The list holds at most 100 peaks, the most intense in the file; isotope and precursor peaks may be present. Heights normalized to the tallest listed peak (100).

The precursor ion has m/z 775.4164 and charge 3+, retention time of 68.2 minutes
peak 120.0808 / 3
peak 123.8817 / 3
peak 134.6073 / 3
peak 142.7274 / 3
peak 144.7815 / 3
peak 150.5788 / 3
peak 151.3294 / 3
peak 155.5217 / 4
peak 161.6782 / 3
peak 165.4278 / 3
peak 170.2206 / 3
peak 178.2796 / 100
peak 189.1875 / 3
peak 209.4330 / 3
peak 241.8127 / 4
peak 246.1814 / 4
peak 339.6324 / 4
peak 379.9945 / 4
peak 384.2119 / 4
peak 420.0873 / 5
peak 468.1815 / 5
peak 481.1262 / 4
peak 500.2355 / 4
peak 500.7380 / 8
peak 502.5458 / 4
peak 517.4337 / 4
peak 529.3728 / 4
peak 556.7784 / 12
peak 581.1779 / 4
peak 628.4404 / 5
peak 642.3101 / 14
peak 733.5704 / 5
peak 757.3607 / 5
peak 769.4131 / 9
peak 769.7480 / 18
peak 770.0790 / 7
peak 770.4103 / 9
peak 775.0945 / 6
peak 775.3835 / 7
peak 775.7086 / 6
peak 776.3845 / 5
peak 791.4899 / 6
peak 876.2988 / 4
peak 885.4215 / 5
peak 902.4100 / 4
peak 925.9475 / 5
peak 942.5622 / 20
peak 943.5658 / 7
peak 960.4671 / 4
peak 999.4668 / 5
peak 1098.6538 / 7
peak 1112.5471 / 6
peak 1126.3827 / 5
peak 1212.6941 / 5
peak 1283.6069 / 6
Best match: [Gln->pyro-Glu]-QRIDNFQNLNGVDAQVALVVK (99%)
PTMs: cyclisation to pyroglutamate on the N-terminus; Mass error: -0.5 ppm; Cleavages seen: 10 of 20; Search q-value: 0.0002; Precursor neutral mass: 2323.227 Da; Order taken from the database: Q1-F6, D13-Q15, A17-V19, V20-K21
Assigned peaks: 246.1814 y2, 529.3728 y5, 628.4404 y6, 942.5622 y9, 1098.6538 y11, 1212.6941 y12, 757.3607 b6, 885.4215 b7, 999.4668 b8, 500.2355 b8^2, 1112.5471 b9, 556.7784 b9^2, 1283.6069 b11, 642.3101 b11^2, 769.4131 prec-18^3, 769.7480 prec-17^3, 120.0808 imm(F), 770.0790 prec-17^3 iso1, 770.4103 prec-17^3 iso2, 943.5658 y9 iso1

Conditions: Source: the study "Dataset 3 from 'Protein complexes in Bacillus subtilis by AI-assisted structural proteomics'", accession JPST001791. The sample originates from Bacillus subtilis subsp. subtilis str. 168. In-cell crosslinking mass spectrometry with the cleavable crosslinker DSSO was used to map protein-protein interactions in Bacillus subtilis. For this dataset the soluble proteome of crosslinked cells was separated by protein size exclusion chromatography into pools, each digested, with crosslinked peptides enriched and fractionated by cation exchange and peptide size exclusion chromatography before LC-MS; results were used to validate AlphaFold-Multimer models. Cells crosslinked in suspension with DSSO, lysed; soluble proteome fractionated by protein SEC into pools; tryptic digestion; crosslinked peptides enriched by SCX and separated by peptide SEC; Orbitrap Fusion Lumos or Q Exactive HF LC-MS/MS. The sample: strain: 168; material: cells, soluble proteome; treatment: in-cell crosslinking with DSSO; extract: crosslinked peptides enriched by cation exchange and size exclusion chromatography. The digesting enzyme was trypsin. Measurements were performed with Orbitrap Fusion Lumos as the instrument.